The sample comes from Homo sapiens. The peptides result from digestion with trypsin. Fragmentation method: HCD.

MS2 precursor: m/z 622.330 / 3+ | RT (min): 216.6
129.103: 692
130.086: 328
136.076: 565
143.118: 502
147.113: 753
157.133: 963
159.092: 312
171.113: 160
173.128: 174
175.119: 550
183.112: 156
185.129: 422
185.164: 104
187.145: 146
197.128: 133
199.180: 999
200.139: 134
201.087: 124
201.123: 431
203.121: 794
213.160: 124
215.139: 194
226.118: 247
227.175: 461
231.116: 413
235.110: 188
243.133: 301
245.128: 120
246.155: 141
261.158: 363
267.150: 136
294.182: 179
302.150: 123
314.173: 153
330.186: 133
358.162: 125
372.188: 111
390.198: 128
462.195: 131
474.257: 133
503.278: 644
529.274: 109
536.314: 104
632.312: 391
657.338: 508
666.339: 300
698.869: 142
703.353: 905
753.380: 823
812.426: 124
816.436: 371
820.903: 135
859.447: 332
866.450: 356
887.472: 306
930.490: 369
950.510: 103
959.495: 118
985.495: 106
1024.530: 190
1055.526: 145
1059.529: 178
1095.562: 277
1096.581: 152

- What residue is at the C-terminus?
  Lysine (K).

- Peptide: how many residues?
  It has 17 residues.

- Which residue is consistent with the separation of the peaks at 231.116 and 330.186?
  With a residue mass of 99.068, valine (V) matches the gap of 99.070.

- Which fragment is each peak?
  147.113 (y1 +K), 261.158 (y2 +N), 390.198 (y3 +E), 503.278 (y4 +L), 666.339 (y5 +Y), 753.380 (y6 +S), 866.450 (y7 +L), 1024.530 (y9 +SA), 1095.562 (y10 +A), 231.116 (b2 +MV), 330.186 (b3 +V), 529.274 (b5 +AQ), 657.338 (b6 +Q), 129.103 (y1-H2O), 130.086 (y1-NH3), 372.188 (y3-H2O), 203.121 (a2), 136.076 (Imm-Y)

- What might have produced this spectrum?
  1. MVVAQQLASALSYLENK: 0.99